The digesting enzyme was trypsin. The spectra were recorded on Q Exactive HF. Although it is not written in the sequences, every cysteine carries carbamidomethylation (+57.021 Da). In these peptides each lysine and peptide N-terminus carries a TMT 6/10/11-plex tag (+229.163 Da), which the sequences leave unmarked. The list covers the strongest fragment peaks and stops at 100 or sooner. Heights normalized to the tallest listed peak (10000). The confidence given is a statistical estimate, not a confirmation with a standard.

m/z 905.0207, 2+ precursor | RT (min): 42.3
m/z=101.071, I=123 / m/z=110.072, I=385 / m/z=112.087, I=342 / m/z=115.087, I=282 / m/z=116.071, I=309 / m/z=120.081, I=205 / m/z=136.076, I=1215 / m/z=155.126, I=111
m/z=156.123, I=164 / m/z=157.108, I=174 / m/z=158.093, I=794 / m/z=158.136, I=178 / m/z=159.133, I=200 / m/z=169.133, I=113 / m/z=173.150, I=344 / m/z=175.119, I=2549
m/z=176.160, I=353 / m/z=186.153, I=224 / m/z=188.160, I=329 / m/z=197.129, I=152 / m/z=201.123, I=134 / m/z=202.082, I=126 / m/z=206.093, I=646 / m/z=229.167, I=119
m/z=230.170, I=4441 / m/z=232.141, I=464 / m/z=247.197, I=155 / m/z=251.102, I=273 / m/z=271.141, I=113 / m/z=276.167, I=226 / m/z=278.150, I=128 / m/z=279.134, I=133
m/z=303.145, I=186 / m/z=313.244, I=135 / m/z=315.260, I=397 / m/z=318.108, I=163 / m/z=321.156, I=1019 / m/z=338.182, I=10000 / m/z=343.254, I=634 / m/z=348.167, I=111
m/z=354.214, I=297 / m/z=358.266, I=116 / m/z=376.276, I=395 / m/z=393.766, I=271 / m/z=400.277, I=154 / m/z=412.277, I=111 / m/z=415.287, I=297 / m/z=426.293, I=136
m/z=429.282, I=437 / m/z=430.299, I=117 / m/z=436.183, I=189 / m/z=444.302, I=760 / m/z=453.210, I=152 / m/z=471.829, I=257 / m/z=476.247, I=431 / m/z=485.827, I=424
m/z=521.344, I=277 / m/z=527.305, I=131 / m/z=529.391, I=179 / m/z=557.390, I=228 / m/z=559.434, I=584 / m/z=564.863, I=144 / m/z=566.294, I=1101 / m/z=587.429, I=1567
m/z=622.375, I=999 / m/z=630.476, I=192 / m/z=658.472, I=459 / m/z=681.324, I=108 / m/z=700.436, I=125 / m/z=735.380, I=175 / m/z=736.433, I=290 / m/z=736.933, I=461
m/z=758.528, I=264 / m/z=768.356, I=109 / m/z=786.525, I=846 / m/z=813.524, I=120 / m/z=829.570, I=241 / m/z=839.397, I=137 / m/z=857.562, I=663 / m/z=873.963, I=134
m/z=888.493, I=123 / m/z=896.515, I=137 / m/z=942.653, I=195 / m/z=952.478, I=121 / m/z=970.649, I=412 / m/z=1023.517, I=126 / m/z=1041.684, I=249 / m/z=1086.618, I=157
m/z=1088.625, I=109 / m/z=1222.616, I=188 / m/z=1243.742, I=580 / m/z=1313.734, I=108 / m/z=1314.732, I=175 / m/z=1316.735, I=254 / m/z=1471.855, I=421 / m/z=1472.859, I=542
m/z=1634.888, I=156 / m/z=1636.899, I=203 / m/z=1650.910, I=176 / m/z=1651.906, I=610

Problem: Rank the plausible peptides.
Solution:
* KAQALASDLDYR [0.99]

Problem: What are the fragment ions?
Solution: 175.119 [y1]; 338.182 [y2]; 453.210 [y3]; 566.294 [y4]; 681.324 [y5]; 768.356 [y6]; 839.397 [y7]; 952.478 [y8]; 1023.517 [y9]; 1222.616 [y11]; 587.429 [b1]; 658.472 [b2]; 786.525 [b3]; 857.562 [b4]; 970.649 [b5]; 1041.684 [b6]; 521.344 [b6++]; 564.863 [b7++]; 1243.742 [b8]; 622.375 [b8++]; 1471.855 [b10]; 736.433 [b10++]; 157.108 [y1-H2O]; 158.093 [y1-NH3]; 321.156 [y2-NH3]; 436.183 [y3-NH3]; 559.434 [a1]; 630.476 [a2]; 758.528 [a3]; 829.570 [a4]; 942.653 [a5]; 896.515 [prec-NH3++]; 271.141 [int. AQA]; 101.071 [imm. Q]; 112.087 [imm. R-NH3]; 136.076 [imm. Y]; 230.170 [tag ion]; 736.933 [b10++ isotope]; 1472.859 [b10 isotope]

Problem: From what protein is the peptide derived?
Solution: Nebulin-related-anchoring protein (Nrap, Q80XB4), residues 639 to 650.

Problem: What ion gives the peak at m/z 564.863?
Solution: Assignment for m/z 564.863: b7++, i.e. the first 7 residues (KAQALAS), charge 2+.

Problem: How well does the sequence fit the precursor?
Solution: theoretical_mz=905.0172; error=+3.9 ppm.